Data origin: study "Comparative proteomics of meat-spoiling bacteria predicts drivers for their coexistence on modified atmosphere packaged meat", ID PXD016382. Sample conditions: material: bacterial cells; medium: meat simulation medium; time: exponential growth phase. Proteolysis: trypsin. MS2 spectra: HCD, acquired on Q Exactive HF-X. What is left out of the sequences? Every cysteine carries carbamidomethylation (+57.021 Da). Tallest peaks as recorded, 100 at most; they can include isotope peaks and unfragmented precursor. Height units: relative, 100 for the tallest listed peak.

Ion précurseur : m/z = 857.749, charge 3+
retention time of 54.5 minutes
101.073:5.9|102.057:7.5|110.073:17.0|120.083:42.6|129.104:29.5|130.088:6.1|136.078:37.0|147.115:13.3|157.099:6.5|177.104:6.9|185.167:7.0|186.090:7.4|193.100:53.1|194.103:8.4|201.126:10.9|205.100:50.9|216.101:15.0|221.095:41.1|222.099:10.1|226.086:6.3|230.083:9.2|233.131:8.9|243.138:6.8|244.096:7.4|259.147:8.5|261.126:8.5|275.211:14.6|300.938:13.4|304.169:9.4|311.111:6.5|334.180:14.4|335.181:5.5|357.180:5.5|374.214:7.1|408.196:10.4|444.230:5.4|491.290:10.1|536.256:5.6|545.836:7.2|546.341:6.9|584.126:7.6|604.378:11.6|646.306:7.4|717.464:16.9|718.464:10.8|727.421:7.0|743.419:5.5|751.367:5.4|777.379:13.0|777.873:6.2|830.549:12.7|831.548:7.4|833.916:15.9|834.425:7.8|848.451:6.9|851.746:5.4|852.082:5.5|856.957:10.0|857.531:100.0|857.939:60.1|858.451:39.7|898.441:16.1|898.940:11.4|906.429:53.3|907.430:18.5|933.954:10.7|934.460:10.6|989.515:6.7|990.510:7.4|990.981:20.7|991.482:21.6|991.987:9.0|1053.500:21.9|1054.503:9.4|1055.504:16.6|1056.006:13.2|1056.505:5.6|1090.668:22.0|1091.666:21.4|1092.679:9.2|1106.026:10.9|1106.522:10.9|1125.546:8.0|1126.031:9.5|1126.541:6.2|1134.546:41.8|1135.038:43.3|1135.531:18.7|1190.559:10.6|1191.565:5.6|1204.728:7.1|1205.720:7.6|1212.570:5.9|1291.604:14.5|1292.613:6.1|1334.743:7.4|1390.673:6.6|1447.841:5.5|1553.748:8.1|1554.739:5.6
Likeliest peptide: FGVGTENAEIYVTHFPCLQCTK
Confidence: secure
Modifications: only the fixed ones; Molecular formula: C114H171N29O35S2; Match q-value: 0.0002; Protein: ComE operon protein 2 (RAK27_16845, A0AAW9JXF5); Taxon: Carnobacterium maltaromaticum; Residues whose order the peaks leave open: P16-L18, C20-T21
Peak assignments:
906.429	y7
205.100	b2
1135.038	y19^2+ isotope
120.083	imm(F)
1134.546	y19^2+
136.078	imm(Y)
129.104	y1-18
1053.500	y8
991.482	y16^2+ isotope
990.981	y16^2+
1135.531	y19^2+ 2nd isotope
907.430	y7 isotope
110.073	imm(H)
1055.504	y17^2+
898.441	y14^2+
833.916	y13^2+
216.101	internal-EN-28
1291.604	y10
147.115	y1
1056.006	y17^2+ isotope
777.379	y12^2+
898.940	y14^2+ isotope
201.126	internal-VT
1106.026	y18^2+
1106.522	y18^2+ isotope
933.954	y15^2+
934.460	y15^2+ isotope
1190.559	y9
408.196	y3
1126.031	y19-17^2+
1054.503	y8 isotope
304.169	b3
991.987	y16^2+ 2nd isotope
1553.748	y12
1125.546	y19-18^2+
834.425	y13^2+ isotope
102.057	imm(E)
646.306	y10^2+
244.096	internal-EN
186.090	internal-NA
177.104	a2
243.138	internal-EI
1390.673	y11
157.099	internal-GV
226.086	internal-EN-18
777.873	y12^2+ isotope
1126.541	y19-17^2+ isotope
130.088	y1-17
1292.613	y10 isotope
101.073	imm(Q)
1212.570	y21^2+
1554.739	y12 isotope
1191.565	y9 isotope
1056.505	y17^2+ 2nd isotope
536.256	y4
852.082	p-18^3+ isotope
851.746	p-18^3+
444.230	b5-18